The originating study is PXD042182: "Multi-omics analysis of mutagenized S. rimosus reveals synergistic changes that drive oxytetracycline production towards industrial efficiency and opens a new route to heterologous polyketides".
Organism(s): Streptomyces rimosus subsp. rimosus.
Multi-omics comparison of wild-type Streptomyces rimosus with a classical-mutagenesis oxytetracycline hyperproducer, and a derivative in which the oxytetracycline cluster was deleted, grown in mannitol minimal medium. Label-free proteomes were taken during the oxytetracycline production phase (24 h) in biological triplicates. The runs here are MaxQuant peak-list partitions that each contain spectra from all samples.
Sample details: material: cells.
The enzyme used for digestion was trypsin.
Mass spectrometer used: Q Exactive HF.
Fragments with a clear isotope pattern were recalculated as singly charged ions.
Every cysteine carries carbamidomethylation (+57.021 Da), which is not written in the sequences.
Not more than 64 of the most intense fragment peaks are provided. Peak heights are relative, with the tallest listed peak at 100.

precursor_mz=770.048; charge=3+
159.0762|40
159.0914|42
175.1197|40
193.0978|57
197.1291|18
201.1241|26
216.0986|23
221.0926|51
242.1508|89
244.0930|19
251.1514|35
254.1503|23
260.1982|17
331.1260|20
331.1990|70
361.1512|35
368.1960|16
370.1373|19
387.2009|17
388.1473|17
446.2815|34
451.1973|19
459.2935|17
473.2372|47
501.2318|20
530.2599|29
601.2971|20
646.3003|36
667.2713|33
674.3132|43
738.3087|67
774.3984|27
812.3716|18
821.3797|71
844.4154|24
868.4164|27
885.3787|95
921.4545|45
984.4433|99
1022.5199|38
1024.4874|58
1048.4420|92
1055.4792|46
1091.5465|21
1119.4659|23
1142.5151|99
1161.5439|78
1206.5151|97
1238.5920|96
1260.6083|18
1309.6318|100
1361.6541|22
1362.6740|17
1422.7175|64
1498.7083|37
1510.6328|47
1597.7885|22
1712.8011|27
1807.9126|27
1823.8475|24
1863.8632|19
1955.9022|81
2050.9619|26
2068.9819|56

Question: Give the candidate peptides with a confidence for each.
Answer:
* TGGDGIGGASILASETFDEAKPSK (high)

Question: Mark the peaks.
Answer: y3 = 331.1990, y4 = 459.2935, y7 = 774.3984, y9 = 1022.5199, y11 = 1238.5920, y12 = 1309.6318, y13 = 1422.7175, y18 = 1807.9126, b2 = 159.0762, b3 = 216.0986, b4 = 331.1260, b5 = 388.1473, b6 = 501.2318, b5-H2O = 370.1373, b11-H2O = 868.4164, a6 = 473.2372